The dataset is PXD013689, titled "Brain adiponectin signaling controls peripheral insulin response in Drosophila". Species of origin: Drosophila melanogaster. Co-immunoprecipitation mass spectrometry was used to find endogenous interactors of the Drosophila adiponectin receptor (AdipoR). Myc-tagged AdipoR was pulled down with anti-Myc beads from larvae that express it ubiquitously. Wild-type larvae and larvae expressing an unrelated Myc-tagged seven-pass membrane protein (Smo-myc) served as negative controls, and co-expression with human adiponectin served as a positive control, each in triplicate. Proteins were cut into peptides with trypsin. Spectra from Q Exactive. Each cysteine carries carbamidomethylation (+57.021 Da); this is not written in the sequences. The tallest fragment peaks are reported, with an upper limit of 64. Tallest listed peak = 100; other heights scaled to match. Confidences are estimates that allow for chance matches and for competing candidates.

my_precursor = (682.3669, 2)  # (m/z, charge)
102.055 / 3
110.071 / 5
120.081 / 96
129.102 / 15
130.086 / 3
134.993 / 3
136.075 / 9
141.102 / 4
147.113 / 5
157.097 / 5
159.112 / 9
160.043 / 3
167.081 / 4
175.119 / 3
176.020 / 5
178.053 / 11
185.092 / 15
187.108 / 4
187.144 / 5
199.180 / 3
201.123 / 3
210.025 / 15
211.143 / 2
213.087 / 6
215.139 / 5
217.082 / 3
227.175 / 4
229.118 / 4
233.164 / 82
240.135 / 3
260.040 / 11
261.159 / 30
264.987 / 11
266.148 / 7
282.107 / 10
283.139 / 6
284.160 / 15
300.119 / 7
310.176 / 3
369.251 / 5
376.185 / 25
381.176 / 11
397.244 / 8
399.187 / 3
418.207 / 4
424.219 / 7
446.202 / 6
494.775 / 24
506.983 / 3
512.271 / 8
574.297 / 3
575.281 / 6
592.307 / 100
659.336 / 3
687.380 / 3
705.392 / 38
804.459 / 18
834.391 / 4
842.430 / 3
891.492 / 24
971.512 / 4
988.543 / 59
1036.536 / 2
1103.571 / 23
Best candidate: FLDPSVLPANYK
P(correct): 99%
Modified residues: none; Calculated monoisotopic mass: 1362.7184 Da; Intensity explained: 83%; Backbone bonds with an ion: 9 of 11; Neutral mass: 1362.719 Da; Order not shown by the fragments: F1-L2, P8-A9
Fragment ions:
m/z 592.307: y5
m/z 120.081: imm(F)
m/z 233.164: a2
m/z 988.543: y9
m/z 705.392: y6
m/z 261.159: b2
m/z 376.185: b3
m/z 891.492: y8
m/z 494.775: y9(2+)
m/z 1103.571: y10
m/z 804.459: y7
m/z 284.160: int PSV
m/z 129.102: y1-H2O
m/z 185.092: int PS
m/z 282.107: int DPS-H2O
m/z 159.112: int SV-CO
m/z 136.075: imm(Y)
m/z 397.244: int PSVL
m/z 266.148: int PSV-H2O
m/z 424.219: y3
m/z 300.119: int DPS
m/z 446.202: int PANY
m/z 575.281: y5-NH3
m/z 283.139: int PAN
m/z 213.087: int DP
m/z 147.113: y1
m/z 157.097: int PS-CO
m/z 229.118: int LD
m/z 187.108: int SV
m/z 971.512: y9-NH3
m/z 167.081: int PS-H2O
m/z 130.086: y1-NH3
m/z 659.336: b6
m/z 310.176: y2
m/z 399.187: int DPSV
m/z 201.123: int LD-CO
m/z 211.143: int LP
m/z 1036.536: b10-H2O